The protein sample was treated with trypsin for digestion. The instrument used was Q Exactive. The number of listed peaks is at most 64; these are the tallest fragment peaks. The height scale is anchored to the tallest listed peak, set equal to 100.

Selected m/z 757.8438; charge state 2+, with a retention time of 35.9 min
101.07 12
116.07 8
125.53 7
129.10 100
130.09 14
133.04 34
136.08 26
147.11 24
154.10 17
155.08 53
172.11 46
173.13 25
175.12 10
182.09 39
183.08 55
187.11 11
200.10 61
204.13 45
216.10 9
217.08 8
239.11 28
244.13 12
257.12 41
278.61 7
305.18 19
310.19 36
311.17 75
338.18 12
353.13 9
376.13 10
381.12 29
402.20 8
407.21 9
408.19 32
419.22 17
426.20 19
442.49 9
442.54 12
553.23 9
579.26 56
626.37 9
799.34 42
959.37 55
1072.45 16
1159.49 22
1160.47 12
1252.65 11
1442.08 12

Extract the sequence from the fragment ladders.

With m/z 757.8438 and charge 2+, the precursor has a neutral mass of 1513.673 Da.

We read the y series from the C-terminus, starting from water plus a proton (19.018):
y1 147.11: +128.09 = K
y2 204.13: +57.02 = G
y3 305.18: +101.05 = T
y4 419.22: +114.04 = N
y5 579.26: +160.04 = C(+57.02)
y7 799.34: +220.08 = a gap that could be G + Y
y8 959.37: +160.03 = C(+57.02)
y9 1072.45: +113.08 = L/I
y10 1159.49: +87.04 = S
Remaining mass between the last y ion and MH+: 355.19 = a gap of unknown composition

b ladder, starting at 1.007 for a proton, read from the N-terminus:
b2 200.10: +199.09 = a gap that could be A + Q
b3 257.12: +57.02 = G

Given the precursor mass, the b ion at 257.12 and the y ion at 1159.49 break bonds that are 99.08 apart: V

So far the sequence reads [199.09]GVSLC(+57.02)[220.08]C(+57.02)NTGK, with masses in place of the unread parts. Leu and Ile weigh the same, so both are written L.

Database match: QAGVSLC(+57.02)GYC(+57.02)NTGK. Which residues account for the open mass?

QA accounts for the 199.09 gap (calc. 199.096).
GY accounts for the 220.08 gap (calc. 220.085).
The peptide's calculated mass is 1513.665 Da.

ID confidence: almost certain
Fragment assignments: 101.07 a1+, 129.10 y1-H2O+, 130.09 y1-NH3+, 133.04 immonium C(cam), 136.08 immonium Y, 147.11 y1+, 172.11 a2+, 182.09 b2-H2O+, 183.08 b2-NH3+, 187.11 y2-NH3+, 200.10 b2+, 204.13 y2+, 216.10 int NT, 239.11 b3-H2O+, 244.13 int GVS, 257.12 b3+, 305.18 y3+, 338.18 b4-H2O+, 376.13 int C(+57.02)NT, 381.12 int C(+57.02)GY, 402.20 y4-NH3+, 419.22 y4+, 426.20 b5-NH3+, 579.26 y5+, 799.34 y7+, 959.37 y8+, 1072.45 y9+, 1159.49 y10+